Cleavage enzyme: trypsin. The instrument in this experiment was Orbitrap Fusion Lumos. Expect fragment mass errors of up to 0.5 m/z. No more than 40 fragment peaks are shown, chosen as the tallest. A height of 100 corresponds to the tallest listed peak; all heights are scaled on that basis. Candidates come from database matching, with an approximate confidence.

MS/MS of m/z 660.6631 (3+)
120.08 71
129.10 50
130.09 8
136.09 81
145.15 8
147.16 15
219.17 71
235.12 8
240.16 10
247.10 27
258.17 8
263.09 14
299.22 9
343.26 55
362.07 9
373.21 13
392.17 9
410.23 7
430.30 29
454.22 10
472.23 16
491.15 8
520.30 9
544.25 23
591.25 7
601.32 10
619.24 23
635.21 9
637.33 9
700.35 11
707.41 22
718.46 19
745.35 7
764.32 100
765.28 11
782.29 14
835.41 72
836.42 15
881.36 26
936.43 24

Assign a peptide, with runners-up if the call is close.
1. VFDEKVYYTAGYNSPVK: 99%

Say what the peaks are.
y1+ (147.16); y3+ (343.26); y4+ (430.30); y5+ (544.25); y6+ (707.41); y7+ (764.32); y8+ (835.41); y9+ (936.43); y13++ (745.35); b2+ (247.10); b3+ (362.07); b4+ (491.15); b5+ (619.24); b6+ (718.46); b7+ (881.36); b11++ (637.33); y1-H2O+ (129.10); b5-H2O+ (601.32); b6-H2O+ (700.35); a2+ (219.17); a5+ (591.25); immonium F (120.08); immonium Y (136.09); y7+ M+1 (765.28); y8+ M+1 (836.42)

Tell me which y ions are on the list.
y1, y3, y4, y5, y6, y7, y8, y9 and y13.